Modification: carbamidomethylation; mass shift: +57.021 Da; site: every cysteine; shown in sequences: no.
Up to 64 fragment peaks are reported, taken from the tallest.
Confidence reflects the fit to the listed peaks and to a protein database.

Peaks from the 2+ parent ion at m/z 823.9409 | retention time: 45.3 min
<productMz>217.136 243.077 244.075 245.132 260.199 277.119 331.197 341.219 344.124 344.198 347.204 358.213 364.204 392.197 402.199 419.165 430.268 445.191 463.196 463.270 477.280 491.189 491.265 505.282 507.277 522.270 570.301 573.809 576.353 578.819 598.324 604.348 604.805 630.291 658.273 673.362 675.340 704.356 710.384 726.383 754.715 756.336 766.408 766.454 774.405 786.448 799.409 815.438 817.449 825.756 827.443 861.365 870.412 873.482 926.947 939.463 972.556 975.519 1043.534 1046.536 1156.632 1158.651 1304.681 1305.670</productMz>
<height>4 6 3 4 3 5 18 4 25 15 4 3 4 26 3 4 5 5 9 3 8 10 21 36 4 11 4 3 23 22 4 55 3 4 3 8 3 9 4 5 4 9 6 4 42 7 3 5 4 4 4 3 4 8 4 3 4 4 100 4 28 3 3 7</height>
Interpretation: VPFFLPEIIEDTAR
Conf.: 99%
Also possible: none found
Elemental formula: C78H119N17O22
Precursor error: -2.6 ppm
Cleavages seen: 7 of 13
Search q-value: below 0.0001
Stretches of unproven order: P2-F3, P6-E7, I9-D11, T12-R14
Fragment matches: 1043.534 y9; 604.348 b5; 774.405 y13^2; 505.282 internal PFFL; 1156.632 y10; 392.197 internal PFF; 576.353 a5; 578.819 y10^2; 491.265 b4; 344.198 b3; 522.270 y9^2; 704.356 y6; 815.438 prec-NH3^2; 817.449 y7; 347.204 y3; 570.301 y10-NH3^2; 463.270 a4; 358.213 internal FLP

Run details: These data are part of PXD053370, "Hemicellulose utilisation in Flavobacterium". The sample material stems from Flavobacterium sp. F52. Conditions of this sample: strain: DSM2064 (UW101); material: whole cells; medium: minimal A medium with xyloglucan. Enzyme: trypsin. Acquired on Orbitrap Fusion.